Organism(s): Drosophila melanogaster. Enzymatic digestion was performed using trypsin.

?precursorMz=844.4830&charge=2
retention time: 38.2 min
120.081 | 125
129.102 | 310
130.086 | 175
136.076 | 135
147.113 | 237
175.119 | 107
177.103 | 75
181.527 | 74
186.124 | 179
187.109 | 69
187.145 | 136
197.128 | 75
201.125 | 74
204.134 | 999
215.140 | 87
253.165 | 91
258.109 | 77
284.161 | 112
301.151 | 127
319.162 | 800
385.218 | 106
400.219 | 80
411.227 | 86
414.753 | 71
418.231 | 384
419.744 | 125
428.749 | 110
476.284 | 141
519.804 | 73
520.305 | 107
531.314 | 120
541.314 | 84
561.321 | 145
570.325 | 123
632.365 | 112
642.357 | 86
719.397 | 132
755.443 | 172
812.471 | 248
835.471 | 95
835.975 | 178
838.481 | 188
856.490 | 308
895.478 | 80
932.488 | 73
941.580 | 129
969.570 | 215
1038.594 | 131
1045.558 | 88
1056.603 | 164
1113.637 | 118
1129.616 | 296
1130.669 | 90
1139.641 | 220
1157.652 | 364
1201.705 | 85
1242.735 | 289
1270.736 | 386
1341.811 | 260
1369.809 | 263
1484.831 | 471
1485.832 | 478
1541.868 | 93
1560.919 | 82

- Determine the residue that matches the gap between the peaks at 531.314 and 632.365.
  Gap of 101.051 observed, consistent with residue mass 101.048 for threonine (T).

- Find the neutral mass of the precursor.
  Using (m/z − 1.00728) × 2, the mass is 1686.951 Da.

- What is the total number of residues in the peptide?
  Residue count: 16.

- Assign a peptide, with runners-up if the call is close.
  * LRDGVTLTLSTLVDGK (0.99)

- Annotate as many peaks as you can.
  147.113 = y1, 204.134 = y2, 319.162 = y3, 418.231 = y4, 531.314 = y5, 632.365 = y6, 719.397 = y7, 385.218 = b3, 541.314 = b5, 642.357 = b6, 755.443 = b7, 856.490 = b8, 428.749 = b8++, 969.570 = b9, 1056.603 = b10, 1157.652 = b11, 1270.736 = b12, 1369.809 = b13, 1484.831 = b14, 1541.868 = b15, 129.102 = y1-H2O, 130.086 = y1-NH3, 186.124 = y2-H2O, 187.109 = y2-NH3, 301.151 = y3-H2O, 400.219 = y4-H2O, 253.165 = b2-NH3, 838.481 = b8-H2O, 419.744 = b8-H2O++, 476.284 = b9-H2O++, 1038.594 = b10-H2O, 519.804 = b10-H2O++, 1139.641 = b11-H2O, 570.325 = b11-H2O++, 941.580 = a9, 1242.735 = a12, 1341.811 = a13, 835.471 = prec-H2O++, 835.975 = prec-NH3++, 187.145 = internal TL-CO, 197.128 = internal TL-H2O, 201.125 = internal VT, 215.140 = internal TL, 1485.832 = b14 iso1

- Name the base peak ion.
  The peak at m/z 204.134 is y2: the last 2 residues (GK), charge 1+.

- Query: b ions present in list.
  b3, b5, b6, b7, b8, b9, b10, b11, b12, b13, b14 and b15.